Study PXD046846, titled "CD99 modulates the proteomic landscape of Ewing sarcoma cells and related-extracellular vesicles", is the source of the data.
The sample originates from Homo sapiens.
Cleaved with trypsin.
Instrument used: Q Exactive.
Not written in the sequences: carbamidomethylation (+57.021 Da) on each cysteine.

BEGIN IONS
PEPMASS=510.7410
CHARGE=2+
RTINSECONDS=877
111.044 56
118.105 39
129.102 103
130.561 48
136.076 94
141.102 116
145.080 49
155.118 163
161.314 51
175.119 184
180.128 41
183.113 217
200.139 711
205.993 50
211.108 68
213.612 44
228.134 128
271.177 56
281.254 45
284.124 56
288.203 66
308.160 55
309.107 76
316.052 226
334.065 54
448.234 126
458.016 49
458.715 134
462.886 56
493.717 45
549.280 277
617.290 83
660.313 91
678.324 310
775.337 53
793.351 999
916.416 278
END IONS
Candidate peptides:
1) NLDETCIR (very strong, 99%)
Modified residues: only the fixed ones; Chemical formula: C40H69N13O16S; Precursor error: -3.1 ppm; Neutral mass: 1019.467 Da; Specificity: one end was not made by the enzyme; Order not shown by the fragments: N1-L2
Fragment assignments: {"y1": 175.119, "a2": 200.139, "b2-NH3": 211.108, "b2": 228.134, "y2-NH3": 271.177, "y2": 288.203, "y3": 448.234, "y4": 549.280, "y5-H2O": 660.313, "y5": 678.324, "y6-H2O": 775.337, "y6": 793.351}